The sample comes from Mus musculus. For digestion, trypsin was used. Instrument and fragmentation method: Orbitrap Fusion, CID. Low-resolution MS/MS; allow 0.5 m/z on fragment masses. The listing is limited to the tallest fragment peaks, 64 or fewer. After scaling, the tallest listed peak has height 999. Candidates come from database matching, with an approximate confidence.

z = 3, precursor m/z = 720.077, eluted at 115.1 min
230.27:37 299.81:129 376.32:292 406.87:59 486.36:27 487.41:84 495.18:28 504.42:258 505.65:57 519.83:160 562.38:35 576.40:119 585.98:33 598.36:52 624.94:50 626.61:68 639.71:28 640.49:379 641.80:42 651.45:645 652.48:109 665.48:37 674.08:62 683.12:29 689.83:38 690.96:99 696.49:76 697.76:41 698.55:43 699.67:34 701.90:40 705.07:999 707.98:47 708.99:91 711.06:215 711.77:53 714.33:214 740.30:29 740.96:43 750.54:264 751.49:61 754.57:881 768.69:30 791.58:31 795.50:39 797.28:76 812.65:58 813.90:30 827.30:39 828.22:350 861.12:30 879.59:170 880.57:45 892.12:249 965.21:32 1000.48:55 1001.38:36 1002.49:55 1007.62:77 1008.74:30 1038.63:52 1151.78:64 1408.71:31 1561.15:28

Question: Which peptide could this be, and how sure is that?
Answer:
#1 (+229.16)-RPDITPELQEVFQK(+229.16)	confident

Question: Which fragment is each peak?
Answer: 299.81 -> b(3) 2+, 376.32 -> y(1), 406.87 -> b(5) 2+, 486.36 -> y(2)-H2O, 487.41 -> y(2)-NH3, 504.42 -> y(2), 519.83 -> b(7) 2+, 576.40 -> b(8) 2+, 598.36 -> b(3), 640.49 -> b(9) 2+, 651.45 -> y(3), 652.48 -> y(3) isotope, 674.08 -> y(9) 2+, 705.07 -> b(10) 2+, 714.33 -> precursor-H2O 3+, 750.54 -> y(4), 751.49 -> y(4) isotope, 754.57 -> b(11) 2+, 795.50 -> b(5)-NH3, 812.65 -> b(5), 828.22 -> b(12) 2+, 879.59 -> y(5), 880.57 -> y(5) isotope, 892.12 -> b(13) 2+, 1007.62 -> y(6), 1008.74 -> y(6) isotope, 1038.63 -> b(7), 1151.78 -> b(8), 1408.71 -> b(10)

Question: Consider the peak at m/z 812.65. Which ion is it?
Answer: What appears at m/z 812.65 is b(5), namely the first 5 residues (RPDIT), charge 1+.

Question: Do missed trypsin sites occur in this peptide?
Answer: Missed sites: 0.

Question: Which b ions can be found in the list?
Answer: b3, b5, b7, b8, b9, b10, b11, b12 and b13.